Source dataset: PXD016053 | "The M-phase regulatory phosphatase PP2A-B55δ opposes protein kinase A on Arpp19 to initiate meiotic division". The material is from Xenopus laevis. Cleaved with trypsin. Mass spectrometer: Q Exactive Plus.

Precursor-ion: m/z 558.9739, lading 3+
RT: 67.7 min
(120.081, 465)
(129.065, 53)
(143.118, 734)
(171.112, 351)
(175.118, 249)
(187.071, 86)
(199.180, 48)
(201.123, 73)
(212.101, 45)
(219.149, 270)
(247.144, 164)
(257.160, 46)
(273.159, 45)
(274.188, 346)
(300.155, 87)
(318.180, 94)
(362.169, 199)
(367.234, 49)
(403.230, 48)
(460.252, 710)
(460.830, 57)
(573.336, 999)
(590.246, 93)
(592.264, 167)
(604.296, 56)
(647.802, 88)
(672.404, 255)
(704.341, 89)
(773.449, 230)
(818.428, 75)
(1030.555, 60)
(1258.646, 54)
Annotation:
y1 175.118
y2 274.188
y3 403.230
y4 460.252
y5 573.336
y6 672.404
y7 773.449
y9 1030.555
b2 171.112
b3 318.180
y2-NH3 257.160
a2 143.118
internal-GE 187.071
internal-TV 201.123
internal-VF-CO 219.149
internal-VF 247.144
internal-IGE 300.155
internal-FVD 362.169
imm. F 120.081
Likeliest peptide: AVFVDLEQTVIGEVR [near certain, 99%]
Chemical formula: C75H123N19O24; Calculated mass: 1673.8988 Da; Mass error: +0.6 ppm; Share of listed intensity explained: 86%; From protein: Tubulin alpha chain (tubal3.S, Q6NRV3); Residues: 65-79; Organism: Xenopus laevis; Order not fixed by the main ion series: A1-V2, V4-L6, E7-Q8